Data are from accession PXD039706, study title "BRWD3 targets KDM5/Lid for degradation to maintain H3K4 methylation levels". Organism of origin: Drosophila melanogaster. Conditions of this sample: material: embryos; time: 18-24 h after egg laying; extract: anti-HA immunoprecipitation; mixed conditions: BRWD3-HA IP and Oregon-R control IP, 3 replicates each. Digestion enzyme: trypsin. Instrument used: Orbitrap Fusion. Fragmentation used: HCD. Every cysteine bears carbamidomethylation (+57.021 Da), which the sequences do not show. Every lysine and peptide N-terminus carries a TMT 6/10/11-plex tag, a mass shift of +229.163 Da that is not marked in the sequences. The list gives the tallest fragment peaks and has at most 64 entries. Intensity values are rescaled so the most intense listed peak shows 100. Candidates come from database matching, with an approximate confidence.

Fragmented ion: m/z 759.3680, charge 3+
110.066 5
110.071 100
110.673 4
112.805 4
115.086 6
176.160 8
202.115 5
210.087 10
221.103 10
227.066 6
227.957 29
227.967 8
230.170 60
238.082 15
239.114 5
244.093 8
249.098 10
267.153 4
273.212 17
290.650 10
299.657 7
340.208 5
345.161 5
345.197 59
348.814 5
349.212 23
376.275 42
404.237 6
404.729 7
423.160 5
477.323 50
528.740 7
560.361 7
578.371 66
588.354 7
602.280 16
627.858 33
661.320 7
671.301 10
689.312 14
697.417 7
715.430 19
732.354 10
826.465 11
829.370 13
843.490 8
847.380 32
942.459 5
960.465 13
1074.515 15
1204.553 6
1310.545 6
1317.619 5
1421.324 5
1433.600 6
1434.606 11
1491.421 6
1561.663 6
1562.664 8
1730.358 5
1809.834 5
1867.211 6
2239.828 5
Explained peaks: 376.275 is y1, 477.323 is y2, 578.371 is y3, 715.430 is y4, 843.490 is y5, 345.197 is b1, 602.280 is b3, 689.312 is b4, 847.380 is b6, 960.465 is b7, 1074.515 is b8, 1433.600 is b11, 1561.663 is b12, 560.361 is y3-18, 697.417 is y4-18, 349.212 is y4-18(2+), 826.465 is y5-17, 671.301 is b4-18, 829.370 is b6-18, 942.459 is b7-18, 661.320 is a4, 221.103 is int. HT-18, 239.114 is int. HT, 244.093 is int. NE, 110.071 is Imm-H, 230.170 is tag ion, 1562.664 is b12 isotope
Peptide call: DPCSASLNEDDQHTTK - very high
Calculated mass: 2275.0792 Da; Backbone bonds with an ion: 11 of 15; Taxon: Drosophila melanogaster; Residues the ladder does not order: P2-C3, A5-S6, E9-D11